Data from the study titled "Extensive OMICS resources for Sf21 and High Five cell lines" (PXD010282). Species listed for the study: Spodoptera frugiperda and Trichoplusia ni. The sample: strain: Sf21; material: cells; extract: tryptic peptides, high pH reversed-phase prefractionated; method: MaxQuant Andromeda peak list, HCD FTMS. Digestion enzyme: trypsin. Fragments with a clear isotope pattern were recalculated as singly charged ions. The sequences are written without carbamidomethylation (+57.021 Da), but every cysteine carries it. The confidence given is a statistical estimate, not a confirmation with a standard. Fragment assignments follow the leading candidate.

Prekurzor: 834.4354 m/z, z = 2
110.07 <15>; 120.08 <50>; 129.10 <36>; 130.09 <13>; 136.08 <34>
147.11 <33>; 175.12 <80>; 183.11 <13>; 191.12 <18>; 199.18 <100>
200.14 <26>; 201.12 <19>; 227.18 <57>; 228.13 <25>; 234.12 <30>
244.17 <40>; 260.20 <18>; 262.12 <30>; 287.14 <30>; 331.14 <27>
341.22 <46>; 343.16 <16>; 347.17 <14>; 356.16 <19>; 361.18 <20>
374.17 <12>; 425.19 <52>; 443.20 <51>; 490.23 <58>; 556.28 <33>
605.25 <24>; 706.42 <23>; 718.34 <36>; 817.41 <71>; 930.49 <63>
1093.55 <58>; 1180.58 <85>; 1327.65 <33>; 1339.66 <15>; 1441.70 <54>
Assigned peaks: 175.12: y1 +R, 361.18: y3 +AD, 490.23: y4 +E, 605.25: y5 +D, 718.34: y6 +L, 817.41: y7 +V, 930.49: y8 +I, 1093.55: y9 +Y, 1180.58: y10 +S, 1327.65: y11 +F, 1441.70: y12 +N, 227.18: b2 +II, 341.22: b3 +N, 199.18: a2, 200.14: IN-CO internal, 228.13: IN internal, 234.12: NF-CO internal, 262.12: NF internal, 120.08: F immonium, 136.08: Y immonium
Interpretation: IINFSYIVLDEADR
Confidence in the match: secure
Modified residues: none; Elemental formula: C76H118N18O24; Theoretical neutral mass: 1666.8566 Da; Precursor error: -0.2 ppm; Explained intensity: 66%; Bonds covered: 11 of 13; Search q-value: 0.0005; Observed mass: 1666.856 Da; Specificity: one end was not made by the enzyme